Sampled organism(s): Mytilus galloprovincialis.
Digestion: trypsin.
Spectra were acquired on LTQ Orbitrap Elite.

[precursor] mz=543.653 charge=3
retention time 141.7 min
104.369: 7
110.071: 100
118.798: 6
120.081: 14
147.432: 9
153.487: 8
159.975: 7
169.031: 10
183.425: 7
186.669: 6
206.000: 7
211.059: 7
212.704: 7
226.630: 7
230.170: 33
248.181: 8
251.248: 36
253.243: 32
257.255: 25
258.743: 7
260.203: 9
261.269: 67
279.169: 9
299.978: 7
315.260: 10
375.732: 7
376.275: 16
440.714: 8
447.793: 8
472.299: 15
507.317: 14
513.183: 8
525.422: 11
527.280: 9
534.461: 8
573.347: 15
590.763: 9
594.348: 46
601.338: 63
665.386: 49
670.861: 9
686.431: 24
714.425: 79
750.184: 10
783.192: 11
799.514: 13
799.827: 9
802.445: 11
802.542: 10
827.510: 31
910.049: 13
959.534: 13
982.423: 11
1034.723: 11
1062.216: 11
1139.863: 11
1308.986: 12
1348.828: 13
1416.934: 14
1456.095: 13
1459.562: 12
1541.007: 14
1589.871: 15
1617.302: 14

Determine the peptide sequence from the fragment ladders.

The 3+ precursor ion, m/z 543.653, has neutral mass 1627.937 Da.

Reading the y ions from the C-terminus, with water plus a proton (19.018) as the start:
y1 376.275: +357.257 = K(+229.16)
y2 507.317: +131.042 = M
y3 594.348: +87.031 = S
y4 665.386: +71.038 = A
y5 802.445: +137.059 = H
MH+ exceeds the last y ion by 826.50, corresponding to a gap, not read here

From the N-terminus, the b series, with one proton (1.007) as its origin:
b2 472.299: +471.292 = a gap, perhaps E + L/I, after taking off the terminal +229.16
b3 601.338: +129.039 = E
b4 714.425: +113.087 = L/I
b5 827.510: +113.085 = L/I

These steps get as far as {471.292}ELLHASMK(+229.16), leaving the gaps open. Mass does not tell L from I, so L stands for either.

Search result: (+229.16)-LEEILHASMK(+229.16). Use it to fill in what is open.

- (+229.16)-LE: calculated 471.290, observed 471.292
The peptide's calculated mass is 1627.937 Da.

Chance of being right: 0.99
Peak assignments: 110.071 immonium H; 230.170 tag ion; 315.260 a1; 376.275 y1; 472.299 b2; 507.317 y2; 573.347 a3; 594.348 y3; 601.338 b3; 665.386 y4; 686.431 a4; 714.425 b4; 799.514 a5; 802.445 y5; 827.510 b5